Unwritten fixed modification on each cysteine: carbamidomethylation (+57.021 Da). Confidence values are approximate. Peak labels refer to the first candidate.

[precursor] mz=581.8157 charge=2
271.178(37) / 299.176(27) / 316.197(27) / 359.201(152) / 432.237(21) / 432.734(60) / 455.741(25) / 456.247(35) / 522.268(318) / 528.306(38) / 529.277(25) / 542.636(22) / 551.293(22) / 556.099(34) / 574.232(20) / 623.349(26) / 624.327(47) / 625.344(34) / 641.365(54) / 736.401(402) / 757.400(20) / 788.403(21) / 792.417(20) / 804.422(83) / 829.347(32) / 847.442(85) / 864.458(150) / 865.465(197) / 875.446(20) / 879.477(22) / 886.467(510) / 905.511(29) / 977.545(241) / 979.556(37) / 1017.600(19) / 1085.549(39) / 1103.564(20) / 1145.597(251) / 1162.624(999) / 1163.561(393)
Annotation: a_3 at 271.178; b_3 at 299.176; y_3 at 359.201; y_6²⁺ at 432.734; y_4 at 522.268; b_5-H2O at 623.349; b_5 at 641.365; y_5 at 736.401; b_6 at 804.422; y_6-NH3 at 847.442; y_6 at 864.458; y_7 at 977.545; precursor at 1162.624
Peptide call: ANIQK[+86.0368]YPSR 90%
PTMs: hydroxyisobutyrylation on K5
Elemental formula: C51H83N15O16
Explained intensity: 57%

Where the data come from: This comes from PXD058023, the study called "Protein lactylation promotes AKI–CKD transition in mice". Sample: Mus musculus. Sample details: material: kidney. Proteins were cut into peptides with trypsin. The spectra were recorded on timsTOF Pro. The peak lists were processed by MaxQuant, which moves fragments of known charge to their 1+ m/z.